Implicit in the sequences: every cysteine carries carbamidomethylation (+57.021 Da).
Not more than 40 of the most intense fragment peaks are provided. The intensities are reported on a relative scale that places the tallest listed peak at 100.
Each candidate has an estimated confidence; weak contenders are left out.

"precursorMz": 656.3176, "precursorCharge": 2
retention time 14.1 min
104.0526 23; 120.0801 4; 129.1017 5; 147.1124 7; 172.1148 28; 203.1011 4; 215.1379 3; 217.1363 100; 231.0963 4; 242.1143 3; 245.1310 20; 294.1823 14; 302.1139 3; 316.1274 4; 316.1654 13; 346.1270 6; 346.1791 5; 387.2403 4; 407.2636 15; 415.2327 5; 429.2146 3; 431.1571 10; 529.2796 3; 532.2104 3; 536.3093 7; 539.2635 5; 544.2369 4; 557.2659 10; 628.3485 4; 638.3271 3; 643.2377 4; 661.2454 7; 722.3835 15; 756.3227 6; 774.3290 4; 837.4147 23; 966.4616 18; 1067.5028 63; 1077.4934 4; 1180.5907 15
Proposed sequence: MLTEDWEIFK (confidence 80%); else MLTEDWELFK (confidence 20%)
Precursor neutral mass: 1310.621 Da
Fragment ions (first sequence):
104.05 imm M
120.08 imm F
129.10 y1-H2O+
147.11 y1+
203.10 int TE-CO
215.14 int LT
217.14 a2+
231.10 int TE
245.13 b2+
294.18 y2+
302.11 int DW
316.13 int WE
346.13 int TED
346.18 b3+
407.26 y3+
429.21 int WEI
431.16 int EDW
536.31 y4+
544.24 int DWEI
722.38 y5+
837.41 y6+
966.46 y7+
1067.50 y8+
1180.59 y9+

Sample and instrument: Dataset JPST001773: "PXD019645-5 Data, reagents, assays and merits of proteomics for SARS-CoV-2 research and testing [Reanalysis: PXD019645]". Cleaved with trypsin. Tandem mass spectra were obtained on Orbitrap Fusion Lumos.